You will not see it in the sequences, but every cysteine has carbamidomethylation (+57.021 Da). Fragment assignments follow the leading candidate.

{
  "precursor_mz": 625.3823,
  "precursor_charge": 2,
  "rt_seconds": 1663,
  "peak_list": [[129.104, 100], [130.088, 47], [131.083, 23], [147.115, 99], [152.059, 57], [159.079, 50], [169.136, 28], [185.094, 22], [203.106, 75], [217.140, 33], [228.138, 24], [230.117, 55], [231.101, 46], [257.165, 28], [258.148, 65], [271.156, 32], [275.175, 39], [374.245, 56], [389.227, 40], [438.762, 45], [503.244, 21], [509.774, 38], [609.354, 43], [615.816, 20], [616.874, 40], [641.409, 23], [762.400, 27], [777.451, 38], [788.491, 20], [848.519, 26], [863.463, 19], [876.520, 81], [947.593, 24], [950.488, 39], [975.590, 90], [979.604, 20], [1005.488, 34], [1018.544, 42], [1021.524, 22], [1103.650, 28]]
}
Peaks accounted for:
- 129.10: y1-H2O
- 130.09: y1-NH3
- 147.12: y1
- 228.14: internal-VQ
- 257.17: y2-H2O
- 258.15: y2-NH3
- 271.16: b2
- 275.18: y2
- 374.25: y3
- 389.23: b7++
- 438.76: b8++
- 609.35: b5
- 616.87: prec-NH3++
- 641.41: y6
- 777.45: b7
- 848.52: a8
- 876.52: b8
- 947.59: a9
- 975.59: b9
- 979.60: y9
- 1103.65: b10
Proposed sequence: NRPIQPAVVQK, probability 0.99
Calculated mass: 1248.7303 Da | Explained intensity: 60% | Cleavages seen: 6 of 10 | Protein: Membrane protein insertase YidC (yidC, A0AAW8R8J6) | Measured neutral mass: 1248.750 Da
Apparently also in the isolation window: SAAASTSVQVDSK [z=2] - b2 159.08, b3 230.12, y8 863.46, y9 950.49, y10 1021.52

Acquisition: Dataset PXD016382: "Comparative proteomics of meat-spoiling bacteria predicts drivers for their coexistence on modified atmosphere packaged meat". Recorded for this sample: material: bacterial cells; medium: meat simulation medium; time: exponential growth phase. The enzyme used for digestion was trypsin. Tandem mass spectra were obtained on Q Exactive HF-X by means of HCD fragmentation.